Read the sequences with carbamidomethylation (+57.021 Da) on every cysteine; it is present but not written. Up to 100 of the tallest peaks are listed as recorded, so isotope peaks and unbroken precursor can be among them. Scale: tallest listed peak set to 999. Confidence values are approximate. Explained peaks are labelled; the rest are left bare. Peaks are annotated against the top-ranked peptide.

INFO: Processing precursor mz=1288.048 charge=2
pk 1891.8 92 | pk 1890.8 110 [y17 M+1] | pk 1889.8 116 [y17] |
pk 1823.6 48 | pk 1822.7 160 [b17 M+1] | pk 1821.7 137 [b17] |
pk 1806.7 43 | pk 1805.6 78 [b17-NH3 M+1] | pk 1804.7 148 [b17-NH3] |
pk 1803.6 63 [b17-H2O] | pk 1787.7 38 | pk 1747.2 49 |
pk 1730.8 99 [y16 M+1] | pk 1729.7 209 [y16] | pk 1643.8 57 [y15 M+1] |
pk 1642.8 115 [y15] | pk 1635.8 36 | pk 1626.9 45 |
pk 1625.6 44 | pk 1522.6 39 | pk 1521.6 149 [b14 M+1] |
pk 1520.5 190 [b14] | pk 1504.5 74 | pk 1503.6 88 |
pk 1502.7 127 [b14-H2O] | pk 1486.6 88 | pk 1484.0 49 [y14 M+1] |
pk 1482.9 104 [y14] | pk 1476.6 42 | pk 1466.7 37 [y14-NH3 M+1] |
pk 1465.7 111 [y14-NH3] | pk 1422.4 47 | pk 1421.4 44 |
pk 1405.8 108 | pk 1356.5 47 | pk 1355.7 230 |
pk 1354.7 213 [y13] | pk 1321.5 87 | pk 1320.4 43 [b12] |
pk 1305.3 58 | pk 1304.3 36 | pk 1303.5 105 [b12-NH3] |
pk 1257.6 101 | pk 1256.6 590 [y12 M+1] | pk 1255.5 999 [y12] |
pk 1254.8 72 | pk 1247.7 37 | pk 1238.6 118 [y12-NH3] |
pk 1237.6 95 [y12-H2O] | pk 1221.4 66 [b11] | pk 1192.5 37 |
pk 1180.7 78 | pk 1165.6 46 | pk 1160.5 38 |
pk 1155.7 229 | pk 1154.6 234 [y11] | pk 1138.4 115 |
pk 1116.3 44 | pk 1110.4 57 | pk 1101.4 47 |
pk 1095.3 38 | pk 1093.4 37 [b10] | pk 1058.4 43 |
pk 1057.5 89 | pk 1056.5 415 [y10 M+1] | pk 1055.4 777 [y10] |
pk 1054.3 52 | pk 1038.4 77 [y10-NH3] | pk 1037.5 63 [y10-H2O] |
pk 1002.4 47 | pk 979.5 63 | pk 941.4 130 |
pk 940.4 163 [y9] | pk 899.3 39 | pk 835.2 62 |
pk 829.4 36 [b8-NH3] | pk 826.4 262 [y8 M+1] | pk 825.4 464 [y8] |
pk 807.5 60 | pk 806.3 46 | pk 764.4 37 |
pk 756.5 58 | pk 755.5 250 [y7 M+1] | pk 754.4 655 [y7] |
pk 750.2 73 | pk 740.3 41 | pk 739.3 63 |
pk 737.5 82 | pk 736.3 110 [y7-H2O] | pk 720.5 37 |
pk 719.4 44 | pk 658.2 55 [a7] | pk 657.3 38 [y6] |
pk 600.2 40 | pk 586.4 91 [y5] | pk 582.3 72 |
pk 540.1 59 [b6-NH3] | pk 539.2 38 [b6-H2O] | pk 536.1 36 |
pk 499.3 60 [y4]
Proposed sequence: NDAGQAECSCQVTVDDAPASENTK(+8.01)
Conf.: very strong
Modified residues: a heavy SILAC label on K24
Elemental formula: C93[13C]6H159N29[15N]2O45S2
Theoretical neutral mass: 2574.0690 Da
Cleavages seen: 14 of 23
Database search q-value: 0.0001
Measured neutral mass: 2574.081 Da
Order not shown by the fragments: N1-E7, E21-K24

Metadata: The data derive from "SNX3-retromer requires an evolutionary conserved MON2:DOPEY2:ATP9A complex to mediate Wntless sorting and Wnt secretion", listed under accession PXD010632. The sample was obtained from Homo sapiens. Recorded for this sample: strain: RPE-1; material: cell lysate; extract: GFP nanotrap immunoprecipitation; silac channels: GFP (light), GFP-SNX3 (medium), GFP-SNX12 (heavy). The peptides come from proteins digested with trypsin. Note that the data were acquired on LTQ Orbitrap Velos with CID fragmentation. Expect fragment mass errors of up to 0.5 m/z.